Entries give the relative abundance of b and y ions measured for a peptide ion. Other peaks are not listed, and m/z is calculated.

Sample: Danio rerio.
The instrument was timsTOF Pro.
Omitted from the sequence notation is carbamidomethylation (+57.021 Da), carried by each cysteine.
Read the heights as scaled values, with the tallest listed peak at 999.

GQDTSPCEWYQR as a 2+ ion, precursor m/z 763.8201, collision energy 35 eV
• mz = 301.114; rel = 999; annotation = b3
• mz = 303.178; rel = 637; annotation = y2
• mz = 402.162; rel = 557; annotation = b4
• mz = 466.241; rel = 557; annotation = y3
• mz = 489.194; rel = 504; annotation = b5
• mz = 586.247; rel = 699; annotation = b6
• mz = 652.320; rel = 769; annotation = y4
• mz = 746.277; rel = 416; annotation = b7
• mz = 781.363; rel = 362; annotation = y5
• mz = 875.320; rel = 292; annotation = b8
• mz = 941.393; rel = 106; annotation = y6
• mz = 1038.446; rel = 902; annotation = y7
• mz = 1061.399; rel = 97; annotation = b9
• mz = 1125.478; rel = 106; annotation = y8
• mz = 1226.526; rel = 398; annotation = y9
• mz = 1341.553; rel = 97; annotation = y10

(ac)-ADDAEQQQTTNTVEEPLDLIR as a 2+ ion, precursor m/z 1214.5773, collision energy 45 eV
• mz = 288.203; rel = 355; annotation = y2
• mz = 344.109; rel = 579; annotation = b3
• mz = 401.287; rel = 449; annotation = y3
• mz = 415.146; rel = 811; annotation = b4
• mz = 516.314; rel = 507; annotation = y4
• mz = 544.189; rel = 825; annotation = b5
• mz = 629.398; rel = 398; annotation = y5
• mz = 672.247; rel = 384; annotation = b6
• mz = 726.451; rel = 999; annotation = y6
• mz = 800.306; rel = 492; annotation = b7
• mz = 855.493; rel = 427; annotation = y7
• mz = 928.364; rel = 355; annotation = b8
• mz = 984.536; rel = 261; annotation = y8
• mz = 1029.412; rel = 319; annotation = b9
• mz = 1083.604; rel = 210; annotation = y9
• mz = 1130.460; rel = 72; annotation = b10
• mz = 1184.652; rel = 398; annotation = y10
• mz = 1244.503; rel = 145; annotation = b11
• mz = 1298.695; rel = 355; annotation = y11
• mz = 1345.550; rel = 65; annotation = b12
• mz = 1399.743; rel = 195; annotation = y12
• mz = 1444.619; rel = 65; annotation = b13
• mz = 1500.790; rel = 145; annotation = y13
• mz = 1628.849; rel = 174; annotation = y14

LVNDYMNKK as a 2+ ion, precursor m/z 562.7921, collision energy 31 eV
• mz = 275.208; rel = 176; annotation = y2
• mz = 327.203; rel = 232; annotation = b3
• mz = 389.251; rel = 506; annotation = y3
• mz = 442.230; rel = 408; annotation = b4
• mz = 520.291; rel = 436; annotation = y4
• mz = 605.293; rel = 155; annotation = b5
• mz = 683.354; rel = 795; annotation = y5
• mz = 798.381; rel = 352; annotation = y6
• mz = 850.376; rel = 155; annotation = b7
• mz = 912.424; rel = 999; annotation = y7
• mz = 1011.493; rel = 591; annotation = y8

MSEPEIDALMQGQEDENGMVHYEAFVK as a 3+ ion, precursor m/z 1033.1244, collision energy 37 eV
• mz = 348.122; rel = 579; annotation = b3
• mz = 445.175; rel = 819; annotation = b4
• mz = 574.218; rel = 759; annotation = b5
• mz = 593.329; rel = 180; annotation = y5
• mz = 687.302; rel = 999; annotation = b6
• mz = 756.393; rel = 699; annotation = y6
• mz = 802.329; rel = 500; annotation = b7
• mz = 873.366; rel = 240; annotation = b8
• mz = 898.401; rel = 999; annotation = y15^2+
• mz = 926.912; rel = 918; annotation = y16^2+
• mz = 986.450; rel = 180; annotation = b9
• mz = 990.941; rel = 579; annotation = y17^2+
• mz = 1056.462; rel = 479; annotation = y18^2+
• mz = 1113.004; rel = 500; annotation = y19^2+
• mz = 1148.522; rel = 759; annotation = y20^2+
• mz = 1206.036; rel = 419; annotation = y21^2+
• mz = 1245.549; rel = 260; annotation = b11
• mz = 1262.578; rel = 479; annotation = y22^2+
• mz = 1327.099; rel = 679; annotation = y23^2+
• mz = 1375.625; rel = 779; annotation = y24^2+

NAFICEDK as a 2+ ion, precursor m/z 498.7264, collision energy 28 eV
• mz = 262.140; rel = 28; annotation = y2
• mz = 333.156; rel = 294; annotation = b3
• mz = 391.182; rel = 150; annotation = y3
• mz = 446.240; rel = 98; annotation = b4
• mz = 551.213; rel = 999; annotation = y4
• mz = 664.297; rel = 579; annotation = y5
• mz = 811.365; rel = 500; annotation = y6
• mz = 882.403; rel = 104; annotation = y7

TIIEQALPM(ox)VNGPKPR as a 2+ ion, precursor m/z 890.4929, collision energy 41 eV
• mz = 215.139; rel = 439; annotation = b2
• mz = 272.172; rel = 666; annotation = y2
• mz = 328.223; rel = 969; annotation = b3
• mz = 457.266; rel = 348; annotation = b4
• mz = 497.319; rel = 454; annotation = y4
• mz = 554.341; rel = 787; annotation = y5
• mz = 585.324; rel = 999; annotation = b5
• mz = 656.361; rel = 757; annotation = b6
• mz = 668.384; rel = 363; annotation = y6
• mz = 767.452; rel = 318; annotation = y7
• mz = 769.445; rel = 590; annotation = b7
• mz = 866.498; rel = 363; annotation = b8
• mz = 914.488; rel = 454; annotation = y8
• mz = 1011.540; rel = 166; annotation = y9
• mz = 1013.534; rel = 303; annotation = b9
• mz = 1283.666; rel = 182; annotation = b12
• mz = 1323.720; rel = 500; annotation = y12
• mz = 1508.814; rel = 318; annotation = b14
• mz = 1565.847; rel = 363; annotation = y14

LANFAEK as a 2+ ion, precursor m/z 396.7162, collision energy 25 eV
• mz = 276.155; rel = 814; annotation = y2
• mz = 299.171; rel = 103; annotation = b3
• mz = 347.193; rel = 484; annotation = y3
• mz = 494.261; rel = 669; annotation = y4
• mz = 608.304; rel = 536; annotation = y5
• mz = 646.320; rel = 247; annotation = b6
• mz = 679.341; rel = 999; annotation = y6